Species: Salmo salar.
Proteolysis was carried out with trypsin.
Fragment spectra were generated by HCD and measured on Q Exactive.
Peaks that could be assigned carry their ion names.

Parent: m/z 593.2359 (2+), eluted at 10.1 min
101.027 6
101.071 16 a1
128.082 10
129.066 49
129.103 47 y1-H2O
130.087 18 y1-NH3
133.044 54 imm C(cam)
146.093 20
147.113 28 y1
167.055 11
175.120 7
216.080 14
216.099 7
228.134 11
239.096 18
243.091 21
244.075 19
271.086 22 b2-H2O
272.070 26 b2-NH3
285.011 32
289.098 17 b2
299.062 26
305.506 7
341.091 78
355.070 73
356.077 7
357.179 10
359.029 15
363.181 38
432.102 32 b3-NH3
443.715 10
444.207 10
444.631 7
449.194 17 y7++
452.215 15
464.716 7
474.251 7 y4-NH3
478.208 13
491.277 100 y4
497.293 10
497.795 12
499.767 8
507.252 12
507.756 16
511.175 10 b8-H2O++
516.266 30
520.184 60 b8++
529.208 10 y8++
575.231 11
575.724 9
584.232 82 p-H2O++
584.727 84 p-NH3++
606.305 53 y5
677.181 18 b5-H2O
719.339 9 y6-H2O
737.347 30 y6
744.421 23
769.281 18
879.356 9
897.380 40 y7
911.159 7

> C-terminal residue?
Lysine [K].

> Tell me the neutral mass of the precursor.
Taking the proton mass 1.00728 off the m/z and then multiplying by 2 gives 1184.457 Da.

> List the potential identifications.
QC(cam)C(cam)MDGMRK
Confidence in the match: 99%

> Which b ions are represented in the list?
b2 and b8.

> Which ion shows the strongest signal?
m/z 491.277 corresponds to y4, i.e. the last 4 residues (GMRK), charge 1+.

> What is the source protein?
Complement C3 isoform X1 (LOC106564830, A0A1S3L7F1), residues 684 to 692 (other genes whose proteins hold it: 1).